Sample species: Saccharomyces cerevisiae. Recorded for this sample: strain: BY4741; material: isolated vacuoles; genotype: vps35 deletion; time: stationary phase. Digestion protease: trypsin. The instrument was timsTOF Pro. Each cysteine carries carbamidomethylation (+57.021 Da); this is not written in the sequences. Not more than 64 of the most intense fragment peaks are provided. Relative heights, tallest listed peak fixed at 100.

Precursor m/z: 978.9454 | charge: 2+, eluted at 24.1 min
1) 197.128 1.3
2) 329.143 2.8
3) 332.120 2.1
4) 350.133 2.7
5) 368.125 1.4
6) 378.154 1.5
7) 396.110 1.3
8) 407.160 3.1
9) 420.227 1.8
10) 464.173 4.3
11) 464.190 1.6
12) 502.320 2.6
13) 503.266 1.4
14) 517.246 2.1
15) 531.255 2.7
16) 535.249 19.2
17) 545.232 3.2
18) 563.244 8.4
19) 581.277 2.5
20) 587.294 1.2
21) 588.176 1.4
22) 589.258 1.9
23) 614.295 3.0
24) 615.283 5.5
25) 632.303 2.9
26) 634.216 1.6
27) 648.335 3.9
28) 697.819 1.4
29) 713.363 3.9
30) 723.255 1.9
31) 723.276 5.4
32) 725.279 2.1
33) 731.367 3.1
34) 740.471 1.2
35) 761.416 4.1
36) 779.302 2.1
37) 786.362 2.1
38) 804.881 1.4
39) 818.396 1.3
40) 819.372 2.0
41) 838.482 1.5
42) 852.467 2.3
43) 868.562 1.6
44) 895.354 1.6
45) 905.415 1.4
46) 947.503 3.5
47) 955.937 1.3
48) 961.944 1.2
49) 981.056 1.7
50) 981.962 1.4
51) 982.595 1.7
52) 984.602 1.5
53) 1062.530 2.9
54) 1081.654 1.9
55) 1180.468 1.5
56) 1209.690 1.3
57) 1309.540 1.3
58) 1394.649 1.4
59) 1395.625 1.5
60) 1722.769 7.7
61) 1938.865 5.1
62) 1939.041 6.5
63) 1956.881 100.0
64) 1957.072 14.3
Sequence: FSDGGVCTADWLIDSWK (very strong)
PTMs: only the fixed ones; Molecular formula: C88H125N21O28S; Error: +2.0 ppm; Share of listed intensity explained: 65%; Protein match: Medium-chain fatty acid ethyl ester synthase/esterase 2 (EHT1, P38295); Taxon: Saccharomyces cerevisiae; Observed mass: 1955.876 Da; Order taken from the database: T8-A9, S15-K17
Identified fragments:
- internal DGGV, 329.143
- b3-18, 332.120
- b3, 350.133
- b4, 407.160
- y3, 420.227
- b5, 464.173
- y4-18, 517.246
- y4, 535.249
- b6-18, 545.232
- b6, 563.244
- y5, 648.335
- y11(2+), 697.819
- b7, 723.276
- y6, 761.416
- b9, 895.354
- y16(2+), 905.415
- y7, 947.503
- y8, 1062.530
- b12, 1309.540
- y11, 1394.649
- y15, 1722.769
- p, 1956.881